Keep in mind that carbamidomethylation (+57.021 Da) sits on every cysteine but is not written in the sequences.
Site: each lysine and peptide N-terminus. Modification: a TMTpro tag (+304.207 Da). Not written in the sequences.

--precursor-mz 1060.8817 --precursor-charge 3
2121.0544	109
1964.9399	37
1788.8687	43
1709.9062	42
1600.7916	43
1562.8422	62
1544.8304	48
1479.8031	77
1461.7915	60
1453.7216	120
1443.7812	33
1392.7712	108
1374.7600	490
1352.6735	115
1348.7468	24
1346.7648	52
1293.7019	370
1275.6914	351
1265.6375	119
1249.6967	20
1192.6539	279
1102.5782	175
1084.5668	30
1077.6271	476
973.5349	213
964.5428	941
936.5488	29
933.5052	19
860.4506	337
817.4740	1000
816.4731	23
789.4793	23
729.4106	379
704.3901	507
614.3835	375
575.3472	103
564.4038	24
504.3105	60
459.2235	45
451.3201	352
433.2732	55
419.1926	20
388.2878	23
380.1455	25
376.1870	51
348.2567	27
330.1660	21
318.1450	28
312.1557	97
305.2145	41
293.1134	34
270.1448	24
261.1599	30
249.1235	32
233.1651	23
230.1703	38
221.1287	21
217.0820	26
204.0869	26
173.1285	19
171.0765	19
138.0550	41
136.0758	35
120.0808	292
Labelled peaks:
imm(F): 120.0808
imm(Y): 136.0758
internal DT: 217.0820
internal TF-CO: 221.1287
internal LF-CO: 233.1651
internal TF: 249.1235
internal LF: 261.1599
internal YE: 293.1134
cleaved tag: 305.2145
internal LDT-H2O: 312.1557
internal LDT: 330.1660
internal FLD: 376.1870
internal SYE: 380.1455
b1: 433.2732
y1: 451.3201
b2: 504.3105
b3: 575.3472
y2: 614.3835
b4: 704.3901
y3: 729.4106
a5: 789.4793
b5: 817.4740
y4: 860.4506
a6: 936.5488
b6: 964.5428
y5: 973.5349
b7: 1077.6271
y6-H2O: 1084.5668
y6: 1102.5782
b8: 1192.6539
y7: 1265.6375
b9-H2O: 1275.6914
b9: 1293.7019
y8: 1352.6735
b10-H2O: 1374.7600
b10: 1392.7712
y9: 1453.7216
b11-H2O: 1461.7915
b11: 1479.8031
b12-H2O: 1562.8422
y10: 1600.7916
b13-H2O: 1709.9062
y12: 1788.8687
Top hit: QAAELFLDTVSTFTSYELMDYK (99%)
Modified residues: only the fixed ones
Elemental formula: C133[13C]14H224N26[15N]4O45S
Theoretical neutral mass: 3179.6234 Da
Matched intensity: 92%
Bonds covered: 21 of 21
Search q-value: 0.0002
Taxon: Rattus norvegicus
Observed mass: 3179.623 Da

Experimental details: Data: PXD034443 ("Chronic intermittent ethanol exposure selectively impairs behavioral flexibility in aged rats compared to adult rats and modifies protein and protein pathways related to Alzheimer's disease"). The sample derives from Rattus norvegicus. Conditions of this sample: material: hippocampus; time: young adult (8 weeks old at start); tmt mix: ethanol gavage and water gavage rats; fraction: 10. Cleaved with trypsin. Data acquired on Q Exactive HF.